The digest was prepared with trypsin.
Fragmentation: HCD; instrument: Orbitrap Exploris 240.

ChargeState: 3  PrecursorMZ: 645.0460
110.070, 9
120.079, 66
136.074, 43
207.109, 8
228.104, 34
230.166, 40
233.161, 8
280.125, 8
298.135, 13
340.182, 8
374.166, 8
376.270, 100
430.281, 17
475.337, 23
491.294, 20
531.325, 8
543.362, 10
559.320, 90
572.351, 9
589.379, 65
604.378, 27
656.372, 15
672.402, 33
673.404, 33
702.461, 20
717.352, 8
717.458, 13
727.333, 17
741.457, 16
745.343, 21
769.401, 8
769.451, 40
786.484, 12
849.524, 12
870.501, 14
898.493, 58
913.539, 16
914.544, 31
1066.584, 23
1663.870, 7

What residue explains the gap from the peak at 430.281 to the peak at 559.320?
With a residue mass of 129.043, glutamate (E) matches the gap of 129.039.

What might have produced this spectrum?
(tmt)-LSEPLEVSFINVK(tmt) (99%)

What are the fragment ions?
* 376.270 = y1
* 475.337 = y2
* 589.379 = y3
* 702.461 = y4
* 849.524 = y5
* 430.281 = b2
* 559.320 = b3
* 656.372 = b4
* 769.451 = b5
* 898.493 = b6
* 572.351 = y3-NH3
* 1066.584 = b8-H2O
* 531.325 = a3
* 741.457 = a5
* 870.501 = a6
* 340.182 = int EPL
* 120.079 = imm(F)
* 230.166 = tag ion

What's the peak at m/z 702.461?
The signal at m/z 702.461 is annotated y4: the last 4 residues (INVK), charge 1+.

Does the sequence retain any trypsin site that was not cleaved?
Count: 0.

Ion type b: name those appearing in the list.
b2, b3, b4, b5 and b6.

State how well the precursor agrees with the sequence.
Referenced to the computed m/z of 645.0519, the error is -9.1 ppm.